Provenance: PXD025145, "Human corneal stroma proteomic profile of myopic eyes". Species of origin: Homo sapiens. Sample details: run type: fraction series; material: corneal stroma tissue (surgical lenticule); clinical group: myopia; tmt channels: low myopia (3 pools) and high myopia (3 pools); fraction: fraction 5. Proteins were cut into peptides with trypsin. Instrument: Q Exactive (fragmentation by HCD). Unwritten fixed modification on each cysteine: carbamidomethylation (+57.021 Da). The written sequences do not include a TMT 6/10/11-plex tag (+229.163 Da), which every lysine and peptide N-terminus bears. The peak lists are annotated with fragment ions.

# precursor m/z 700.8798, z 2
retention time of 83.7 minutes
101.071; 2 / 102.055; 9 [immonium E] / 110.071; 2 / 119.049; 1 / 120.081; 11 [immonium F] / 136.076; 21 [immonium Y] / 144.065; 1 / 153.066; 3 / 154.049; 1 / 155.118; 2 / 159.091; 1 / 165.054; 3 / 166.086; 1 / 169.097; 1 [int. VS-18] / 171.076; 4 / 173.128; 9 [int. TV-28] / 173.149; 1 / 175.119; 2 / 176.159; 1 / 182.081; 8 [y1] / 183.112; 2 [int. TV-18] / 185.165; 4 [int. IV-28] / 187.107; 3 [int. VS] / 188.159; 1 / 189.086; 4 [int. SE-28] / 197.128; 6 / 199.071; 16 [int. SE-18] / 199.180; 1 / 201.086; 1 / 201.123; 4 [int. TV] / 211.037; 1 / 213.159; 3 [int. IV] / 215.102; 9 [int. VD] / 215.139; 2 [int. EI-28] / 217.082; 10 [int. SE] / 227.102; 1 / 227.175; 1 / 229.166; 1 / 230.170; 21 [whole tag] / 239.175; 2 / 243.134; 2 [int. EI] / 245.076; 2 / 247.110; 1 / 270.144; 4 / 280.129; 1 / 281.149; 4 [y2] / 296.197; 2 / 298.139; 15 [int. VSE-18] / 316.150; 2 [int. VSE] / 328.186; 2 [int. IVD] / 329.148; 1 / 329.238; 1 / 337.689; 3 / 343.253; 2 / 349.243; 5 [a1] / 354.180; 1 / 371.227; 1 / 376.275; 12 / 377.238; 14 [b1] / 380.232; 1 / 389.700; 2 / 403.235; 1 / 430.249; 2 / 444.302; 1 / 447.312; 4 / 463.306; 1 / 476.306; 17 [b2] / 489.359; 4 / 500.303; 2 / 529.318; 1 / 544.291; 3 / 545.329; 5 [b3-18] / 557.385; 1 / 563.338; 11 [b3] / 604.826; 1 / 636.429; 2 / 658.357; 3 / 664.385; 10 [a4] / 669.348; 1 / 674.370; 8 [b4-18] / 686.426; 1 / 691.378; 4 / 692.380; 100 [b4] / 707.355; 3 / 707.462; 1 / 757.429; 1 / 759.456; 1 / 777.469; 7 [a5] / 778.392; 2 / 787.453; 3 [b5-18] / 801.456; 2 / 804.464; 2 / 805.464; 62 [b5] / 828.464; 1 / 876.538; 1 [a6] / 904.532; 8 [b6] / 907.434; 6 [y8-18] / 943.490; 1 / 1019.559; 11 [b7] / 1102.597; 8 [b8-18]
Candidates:
1. FVSEIVDTVY - 99%
Mods: only the fixed ones
Formula: C63[13C]4H102N11[15N]O20
From protein: Collagen alpha-3(VI) chain (COL6A3, P12111)
Organism: Homo sapiens
Observed mass: 1399.745 Da
Termini: one end was not made by the enzyme
Stretches of unproven order: none